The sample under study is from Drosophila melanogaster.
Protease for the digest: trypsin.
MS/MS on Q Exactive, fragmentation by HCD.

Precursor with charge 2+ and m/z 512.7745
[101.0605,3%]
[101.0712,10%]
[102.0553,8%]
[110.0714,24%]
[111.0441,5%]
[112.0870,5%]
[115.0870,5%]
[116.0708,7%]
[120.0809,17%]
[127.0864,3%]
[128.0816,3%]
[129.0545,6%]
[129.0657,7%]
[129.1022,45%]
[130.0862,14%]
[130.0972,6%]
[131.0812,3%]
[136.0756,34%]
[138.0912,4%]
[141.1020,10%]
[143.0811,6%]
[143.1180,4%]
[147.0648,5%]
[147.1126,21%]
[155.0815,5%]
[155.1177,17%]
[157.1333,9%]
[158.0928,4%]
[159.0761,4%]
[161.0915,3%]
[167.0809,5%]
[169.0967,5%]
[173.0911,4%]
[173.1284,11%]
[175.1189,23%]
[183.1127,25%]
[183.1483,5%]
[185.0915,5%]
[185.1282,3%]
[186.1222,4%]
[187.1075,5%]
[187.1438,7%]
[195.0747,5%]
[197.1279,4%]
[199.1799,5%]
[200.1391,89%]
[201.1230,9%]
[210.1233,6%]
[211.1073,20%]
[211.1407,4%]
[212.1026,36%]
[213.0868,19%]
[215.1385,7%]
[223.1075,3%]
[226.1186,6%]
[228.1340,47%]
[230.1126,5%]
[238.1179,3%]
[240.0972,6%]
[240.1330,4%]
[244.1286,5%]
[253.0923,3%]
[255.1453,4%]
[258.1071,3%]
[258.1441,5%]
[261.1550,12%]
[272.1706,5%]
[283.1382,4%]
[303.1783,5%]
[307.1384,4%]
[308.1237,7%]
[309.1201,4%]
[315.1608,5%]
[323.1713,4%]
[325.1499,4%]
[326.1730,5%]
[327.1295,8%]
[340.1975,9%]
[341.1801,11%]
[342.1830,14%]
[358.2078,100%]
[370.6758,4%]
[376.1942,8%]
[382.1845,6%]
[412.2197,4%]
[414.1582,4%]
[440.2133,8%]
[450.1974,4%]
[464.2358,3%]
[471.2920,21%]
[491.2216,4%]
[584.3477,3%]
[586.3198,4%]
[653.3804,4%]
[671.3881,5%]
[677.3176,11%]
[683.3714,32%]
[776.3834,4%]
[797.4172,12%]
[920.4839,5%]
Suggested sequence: NLNPDIPNK
Posterior probability: 99%
Other candidates: none
Monoisotopic mass: 1023.5349 Da; Matched intensity: 45%; Precursor neutral mass: 1023.534 Da
Interpreted peaks: y1-18 129.1022 | y1-17 130.0862 | y1 147.1126 | a2 200.1391 | b2-18 210.1233 | b2-17 211.1073 | b2 228.1340 | y2-17 244.1286 | y2 261.1550 | b3-17 325.1499 | int. PDI 326.1730 | int. NPD 327.1295 | y3-18 340.1975 | y3-17 341.1801 | y3 358.2078 | int. LNPD 440.2133 | y4 471.2920 | y5 586.3198 | y6 683.3714 | y7 797.4172